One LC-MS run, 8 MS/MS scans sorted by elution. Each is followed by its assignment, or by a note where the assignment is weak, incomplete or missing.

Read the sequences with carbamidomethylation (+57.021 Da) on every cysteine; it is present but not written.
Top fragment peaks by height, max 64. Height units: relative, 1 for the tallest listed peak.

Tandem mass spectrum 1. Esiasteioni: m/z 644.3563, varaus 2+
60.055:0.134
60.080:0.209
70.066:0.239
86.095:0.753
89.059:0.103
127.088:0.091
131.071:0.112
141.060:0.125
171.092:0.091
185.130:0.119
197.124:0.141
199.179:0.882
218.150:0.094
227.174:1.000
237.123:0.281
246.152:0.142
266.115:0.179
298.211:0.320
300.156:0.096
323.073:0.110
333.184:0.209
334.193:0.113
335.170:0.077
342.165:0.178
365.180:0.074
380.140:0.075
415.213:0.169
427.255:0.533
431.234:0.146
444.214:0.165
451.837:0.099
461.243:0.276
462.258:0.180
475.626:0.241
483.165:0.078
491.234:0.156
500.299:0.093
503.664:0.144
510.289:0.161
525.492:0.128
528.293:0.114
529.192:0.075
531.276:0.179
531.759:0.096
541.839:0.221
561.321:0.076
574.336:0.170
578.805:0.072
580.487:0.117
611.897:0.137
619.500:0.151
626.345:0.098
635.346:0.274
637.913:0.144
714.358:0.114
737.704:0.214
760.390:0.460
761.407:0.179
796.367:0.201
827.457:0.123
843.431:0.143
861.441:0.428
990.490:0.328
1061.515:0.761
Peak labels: no ion series assigned
Plausible peptides: unidentified

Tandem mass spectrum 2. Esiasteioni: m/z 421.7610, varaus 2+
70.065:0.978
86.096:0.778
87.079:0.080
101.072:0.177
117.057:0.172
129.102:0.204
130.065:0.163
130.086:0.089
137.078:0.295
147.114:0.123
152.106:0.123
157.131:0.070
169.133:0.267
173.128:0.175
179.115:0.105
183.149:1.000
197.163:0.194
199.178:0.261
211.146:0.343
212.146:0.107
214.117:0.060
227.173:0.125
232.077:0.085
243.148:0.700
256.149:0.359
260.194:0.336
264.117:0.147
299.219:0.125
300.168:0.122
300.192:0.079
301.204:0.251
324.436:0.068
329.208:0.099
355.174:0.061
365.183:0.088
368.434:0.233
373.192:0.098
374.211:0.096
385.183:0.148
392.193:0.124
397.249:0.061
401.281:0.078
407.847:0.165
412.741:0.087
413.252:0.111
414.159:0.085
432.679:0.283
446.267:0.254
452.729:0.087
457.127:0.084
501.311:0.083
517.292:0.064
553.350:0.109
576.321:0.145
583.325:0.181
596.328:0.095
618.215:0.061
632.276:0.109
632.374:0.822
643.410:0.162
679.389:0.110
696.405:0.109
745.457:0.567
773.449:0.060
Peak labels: 183.149 (a2), 70.065 (imm. P), 632.374 (y5), 86.096 (imm. L/I), 745.457 (y6), 211.146 (b2), 260.194 (y2), 446.267 (y3), 129.102 (y1-H2O), 583.325 (b5), 147.114 (y1), 300.168 (WI internal), 413.252 (p-NH3++), 696.405 (b6), 130.086 (y1-NH3), 300.192 (ISV internal), 397.249 (b4)
Plausible peptides:
#1 PISVWIK | 0.90
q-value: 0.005

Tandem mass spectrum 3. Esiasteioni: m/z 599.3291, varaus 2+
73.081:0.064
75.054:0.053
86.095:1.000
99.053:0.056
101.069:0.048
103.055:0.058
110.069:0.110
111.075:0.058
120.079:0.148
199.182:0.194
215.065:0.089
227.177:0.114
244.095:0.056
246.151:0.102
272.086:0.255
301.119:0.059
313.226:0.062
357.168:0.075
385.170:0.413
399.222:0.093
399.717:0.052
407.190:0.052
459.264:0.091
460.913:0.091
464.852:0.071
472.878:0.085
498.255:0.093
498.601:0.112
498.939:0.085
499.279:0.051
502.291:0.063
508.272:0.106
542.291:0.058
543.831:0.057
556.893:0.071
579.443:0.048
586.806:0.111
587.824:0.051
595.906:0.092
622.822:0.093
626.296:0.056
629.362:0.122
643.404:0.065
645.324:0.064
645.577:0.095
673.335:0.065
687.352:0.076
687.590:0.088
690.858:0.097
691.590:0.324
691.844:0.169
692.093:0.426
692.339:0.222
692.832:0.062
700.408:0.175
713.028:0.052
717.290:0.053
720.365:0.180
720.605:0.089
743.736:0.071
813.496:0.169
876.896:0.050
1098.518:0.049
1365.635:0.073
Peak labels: 86.095 (imm. L/I), 385.170 (b4), 272.086 (b3), 700.408 (y7), 813.496 (y8), 629.362 (y6), 246.151 (y2), 498.255 (b5), 459.264 (y4), 215.065 (b2), 244.095 (a3)
Plausible peptides:
#1 (+27.99)-DAGIIAGLNVAR | 0.85
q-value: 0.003

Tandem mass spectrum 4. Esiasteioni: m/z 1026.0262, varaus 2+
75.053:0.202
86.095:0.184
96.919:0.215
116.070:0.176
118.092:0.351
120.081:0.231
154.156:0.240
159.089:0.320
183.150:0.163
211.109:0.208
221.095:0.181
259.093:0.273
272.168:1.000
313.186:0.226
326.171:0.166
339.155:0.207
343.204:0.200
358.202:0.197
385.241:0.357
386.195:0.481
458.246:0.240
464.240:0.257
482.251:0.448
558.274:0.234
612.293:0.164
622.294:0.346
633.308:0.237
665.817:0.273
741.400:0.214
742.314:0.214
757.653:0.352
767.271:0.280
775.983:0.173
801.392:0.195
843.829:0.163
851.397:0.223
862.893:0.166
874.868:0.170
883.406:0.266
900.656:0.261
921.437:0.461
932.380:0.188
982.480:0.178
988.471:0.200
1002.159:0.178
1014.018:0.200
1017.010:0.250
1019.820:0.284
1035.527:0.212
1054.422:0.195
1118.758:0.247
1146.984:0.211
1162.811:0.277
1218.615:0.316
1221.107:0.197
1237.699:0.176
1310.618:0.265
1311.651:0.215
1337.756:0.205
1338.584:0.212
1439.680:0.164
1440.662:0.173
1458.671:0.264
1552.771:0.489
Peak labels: no ion series assigned
Plausible peptides: not identified

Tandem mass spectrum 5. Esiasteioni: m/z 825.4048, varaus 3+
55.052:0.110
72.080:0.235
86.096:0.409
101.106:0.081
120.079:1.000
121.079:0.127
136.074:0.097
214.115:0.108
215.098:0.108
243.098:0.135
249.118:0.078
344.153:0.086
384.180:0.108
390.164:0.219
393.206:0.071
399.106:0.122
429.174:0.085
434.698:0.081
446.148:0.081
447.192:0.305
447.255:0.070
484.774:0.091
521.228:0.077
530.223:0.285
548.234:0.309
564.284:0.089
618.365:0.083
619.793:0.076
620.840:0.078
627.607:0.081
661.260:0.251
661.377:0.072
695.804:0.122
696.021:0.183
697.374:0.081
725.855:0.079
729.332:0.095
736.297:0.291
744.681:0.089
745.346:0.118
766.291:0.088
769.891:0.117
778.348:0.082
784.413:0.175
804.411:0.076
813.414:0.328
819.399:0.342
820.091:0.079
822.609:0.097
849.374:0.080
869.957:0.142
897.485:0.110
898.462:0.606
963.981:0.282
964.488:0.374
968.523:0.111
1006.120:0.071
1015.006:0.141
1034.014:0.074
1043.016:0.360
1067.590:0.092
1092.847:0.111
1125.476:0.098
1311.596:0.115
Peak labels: 120.079 (imm. F), 898.462 (y18++), 86.096 (imm. L/I), 964.488 (y19++ iso1), 1043.016 (y21++), 819.399 (p-H2O+++), 813.414 (y16++), 548.234 (b5), 447.192 (b4), 736.297 (b7), 530.223 (b5-H2O), 963.981 (y19++), 661.260 (b6-H2O), 72.080 (imm. V), 390.164 (b3), 784.413 (y8), 869.957 (y17++), 243.098 (b2), 769.891 (y15++), 968.523 (y10), 897.485 (y9), 1067.590 (y11), 484.774 (y10++), 429.174 (b4-H2O), 697.374 (y7), 446.148 (SDQD internal), 849.374 (b8), 804.411 (y16-H2O++), 1034.014 (y21-H2O++)
Plausible peptides:
#1 (+27.99)-DVFGTMGLSDQDIVALSGGHTLGR | 0.85
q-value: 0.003

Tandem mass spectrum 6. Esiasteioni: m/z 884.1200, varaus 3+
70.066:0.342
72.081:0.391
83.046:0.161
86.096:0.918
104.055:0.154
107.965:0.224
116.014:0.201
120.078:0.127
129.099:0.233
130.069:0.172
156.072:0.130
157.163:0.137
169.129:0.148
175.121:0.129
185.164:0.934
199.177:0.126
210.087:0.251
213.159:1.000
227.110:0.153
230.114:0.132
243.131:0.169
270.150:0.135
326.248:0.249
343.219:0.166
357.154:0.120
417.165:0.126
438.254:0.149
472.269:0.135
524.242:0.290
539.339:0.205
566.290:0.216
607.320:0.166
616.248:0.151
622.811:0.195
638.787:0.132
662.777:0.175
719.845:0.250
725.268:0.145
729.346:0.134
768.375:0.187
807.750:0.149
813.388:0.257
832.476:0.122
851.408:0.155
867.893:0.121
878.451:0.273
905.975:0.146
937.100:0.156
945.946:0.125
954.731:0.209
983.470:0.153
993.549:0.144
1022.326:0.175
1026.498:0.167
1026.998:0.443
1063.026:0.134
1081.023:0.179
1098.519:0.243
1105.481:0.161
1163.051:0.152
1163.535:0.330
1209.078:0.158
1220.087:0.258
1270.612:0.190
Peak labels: no ion series assigned
Plausible peptides: unassigned

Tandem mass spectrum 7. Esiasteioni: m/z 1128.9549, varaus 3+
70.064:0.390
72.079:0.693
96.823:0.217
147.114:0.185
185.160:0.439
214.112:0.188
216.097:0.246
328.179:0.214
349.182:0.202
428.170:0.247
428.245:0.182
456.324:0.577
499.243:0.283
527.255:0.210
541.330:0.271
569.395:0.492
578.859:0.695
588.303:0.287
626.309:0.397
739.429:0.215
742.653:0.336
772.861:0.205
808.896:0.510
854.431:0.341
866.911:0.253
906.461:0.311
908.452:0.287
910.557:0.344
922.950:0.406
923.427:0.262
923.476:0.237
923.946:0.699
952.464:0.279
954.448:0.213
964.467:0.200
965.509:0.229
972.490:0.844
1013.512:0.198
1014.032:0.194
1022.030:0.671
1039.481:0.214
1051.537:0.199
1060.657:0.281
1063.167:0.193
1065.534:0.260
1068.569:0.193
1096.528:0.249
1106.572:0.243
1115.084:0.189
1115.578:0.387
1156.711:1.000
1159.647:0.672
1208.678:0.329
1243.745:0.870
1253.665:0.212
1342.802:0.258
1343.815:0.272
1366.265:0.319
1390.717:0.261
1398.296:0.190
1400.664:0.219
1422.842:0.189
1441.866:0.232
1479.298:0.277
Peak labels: 1156.711 (y10), 1243.745 (y11), 578.859 (y10++), 72.079 (imm. V), 456.324 (y4), 569.395 (y5), 70.064 (imm. P), 1208.678 (y22++), 952.464 (b9-NH3), 1479.298 (y27++), 1343.815 (y12 iso1), 541.330 (b5), 1342.802 (y12), 1441.866 (y13), 1051.537 (b10-NH3), 1068.569 (b10), 147.114 (y1), 428.245 (b4)
Plausible peptides:
#1 IVNTLNEGQVPSQDVVEVVVSPPFVFLPLVK with a sodium ion in place of a proton (+21.982 Da); the site is not settled | 0.40

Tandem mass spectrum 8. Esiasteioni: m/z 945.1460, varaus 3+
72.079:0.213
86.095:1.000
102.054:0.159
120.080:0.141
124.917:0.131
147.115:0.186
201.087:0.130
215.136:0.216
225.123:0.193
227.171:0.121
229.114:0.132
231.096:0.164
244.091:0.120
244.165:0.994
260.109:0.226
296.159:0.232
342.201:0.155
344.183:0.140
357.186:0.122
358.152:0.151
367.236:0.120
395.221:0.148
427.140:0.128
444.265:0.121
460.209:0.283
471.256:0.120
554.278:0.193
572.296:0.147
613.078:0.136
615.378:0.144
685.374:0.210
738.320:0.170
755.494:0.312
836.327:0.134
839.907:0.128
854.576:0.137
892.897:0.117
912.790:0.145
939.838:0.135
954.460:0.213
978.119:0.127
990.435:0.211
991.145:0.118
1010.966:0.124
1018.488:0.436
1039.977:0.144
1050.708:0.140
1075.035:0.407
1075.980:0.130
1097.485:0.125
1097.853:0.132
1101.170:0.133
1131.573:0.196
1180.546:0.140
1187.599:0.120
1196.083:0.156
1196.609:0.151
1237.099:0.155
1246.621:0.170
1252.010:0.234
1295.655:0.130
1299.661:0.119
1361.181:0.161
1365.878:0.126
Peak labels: 86.095 (imm. L/I), 244.165 (y2), 1018.488 (y18++), 1075.035 (y19++), 755.494 (y7), 72.079 (imm. V), 685.374 (b6), 1131.573 (y20++), 554.278 (b5-H2O), 147.115 (y1), 1246.621 (y22++), 231.096 (TE internal), 102.054 (imm. E), 1196.083 (y21++), 342.201 (b3), 572.296 (b5), 344.183 (ITE internal), 854.576 (y8), 229.114 (b2), 201.087 (AE internal), 839.907 (y15++), 244.091 (EN internal), 1187.599 (y21-NH3++)
Plausible peptides:
#1 LDITELLEDLDAEEDENVVVTLVPK with a sodium ion in place of a proton (+21.982 Da); the site is not settled | 0.40

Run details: This one is from Morus alba. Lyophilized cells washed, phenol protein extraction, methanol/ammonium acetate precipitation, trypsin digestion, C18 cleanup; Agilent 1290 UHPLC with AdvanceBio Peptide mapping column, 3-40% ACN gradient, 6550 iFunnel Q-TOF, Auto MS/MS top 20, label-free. Cleaved with trypsin. Fragmentation by CID; spectra measured on 6550 iFunnel Q-TOF LC/MS.